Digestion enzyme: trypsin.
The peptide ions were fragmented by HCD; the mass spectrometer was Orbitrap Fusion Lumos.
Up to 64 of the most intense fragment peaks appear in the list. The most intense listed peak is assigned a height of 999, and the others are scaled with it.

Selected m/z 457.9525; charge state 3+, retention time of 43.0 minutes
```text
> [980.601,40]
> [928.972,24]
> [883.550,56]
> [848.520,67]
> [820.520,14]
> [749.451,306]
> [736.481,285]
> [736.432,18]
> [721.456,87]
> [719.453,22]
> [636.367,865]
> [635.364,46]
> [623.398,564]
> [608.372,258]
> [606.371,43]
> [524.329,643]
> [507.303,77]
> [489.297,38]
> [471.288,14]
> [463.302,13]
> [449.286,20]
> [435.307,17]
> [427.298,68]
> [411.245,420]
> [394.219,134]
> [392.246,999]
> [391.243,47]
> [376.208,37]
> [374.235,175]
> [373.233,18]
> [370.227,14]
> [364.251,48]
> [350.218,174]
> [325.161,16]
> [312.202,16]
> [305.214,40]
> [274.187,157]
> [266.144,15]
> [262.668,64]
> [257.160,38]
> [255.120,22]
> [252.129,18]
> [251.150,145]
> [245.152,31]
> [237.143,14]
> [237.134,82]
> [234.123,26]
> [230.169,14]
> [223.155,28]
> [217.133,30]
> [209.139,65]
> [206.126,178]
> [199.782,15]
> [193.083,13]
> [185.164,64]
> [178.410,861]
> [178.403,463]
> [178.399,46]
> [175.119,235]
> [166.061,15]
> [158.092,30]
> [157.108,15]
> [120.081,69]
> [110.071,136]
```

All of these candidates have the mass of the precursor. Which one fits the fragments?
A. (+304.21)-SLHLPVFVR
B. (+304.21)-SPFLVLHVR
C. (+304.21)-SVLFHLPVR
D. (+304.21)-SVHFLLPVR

B = (+304.21)-SPFLVLHVR. Ion matches (b and y): 4 for A, 16 for B, 4 for C and 4 for D.

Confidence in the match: very high, 99%
Identified fragments: [(175.119, "y1"), (274.187, "y2"), (411.245, "y3"), (206.126, "y3^2"), (524.329, "y4"), (262.668, "y4^2"), (623.398, "y5"), (312.202, "y5^2"), (736.481, "y6"), (883.550, "y7"), (980.601, "y8"), (392.246, "b1"), (489.297, "b2"), (636.367, "b3"), (749.451, "b4"), (848.520, "b5"), (157.108, "y1-H2O"), (158.092, "y1-NH3"), (257.160, "y2-NH3"), (394.219, "y3-NH3"), (507.303, "y4-NH3"), (606.371, "y5-NH3"), (719.453, "y6-NH3"), (471.288, "b2-H2O"), (364.251, "a1"), (608.372, "a3"), (721.456, "a4"), (820.520, "a5"), (209.139, "internal-HV-CO"), (223.155, "internal-LH-CO"), (237.134, "internal-HV"), (251.150, "internal-LH"), (350.218, "internal-VLH"), (449.286, "internal-VLHV"), (463.302, "internal-LVLH"), (110.071, "imm(H)"), (120.081, "imm(F)"), (305.214, "tag ion")]